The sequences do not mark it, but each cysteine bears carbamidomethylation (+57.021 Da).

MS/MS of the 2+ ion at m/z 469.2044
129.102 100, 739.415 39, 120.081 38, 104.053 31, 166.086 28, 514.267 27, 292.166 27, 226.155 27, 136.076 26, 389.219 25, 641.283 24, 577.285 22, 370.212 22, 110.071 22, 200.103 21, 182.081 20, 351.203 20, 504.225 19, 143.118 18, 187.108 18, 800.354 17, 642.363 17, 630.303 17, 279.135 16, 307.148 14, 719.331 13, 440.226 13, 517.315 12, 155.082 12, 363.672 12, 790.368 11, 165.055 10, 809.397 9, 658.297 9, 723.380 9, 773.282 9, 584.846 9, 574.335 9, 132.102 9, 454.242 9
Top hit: M(+15.99)AERHMF
Match confidence: 99%
Next best: none close
Calculated mass: 936.3946 Da
Precursor mass error: -0.4 ppm
Explained intensity: 29%
Bonds covered: 5 of 6
Neutral mass: 936.394 Da
Annotation: imm M (104.053); imm H (110.071); imm F (120.081); b2-CH4SO (155.082); y1 (166.086); b4-CH4SO (440.226); b4 (504.225); b5-CH4SO (577.285); b5 (641.283); y5 (719.331); y6 (790.368)

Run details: Species: Caenorhabditis elegans. The sample: strain: syp-4::ha(ie29); gfp::cosa-1(meIs8); genotype: HA-tagged SYP-4, GFP-tagged COSA-1; material: meiotic nuclei from germline; time: young adult (48 hours after L1); medium: peptone-enriched nematode growth medium with E. coli OP50; treatment: bait: anti-HA antibody (SYP-4::HA); extract: anti-HA immunoprecipitation, in-gel digestion. The proteins were cleaved with chymotrypsin.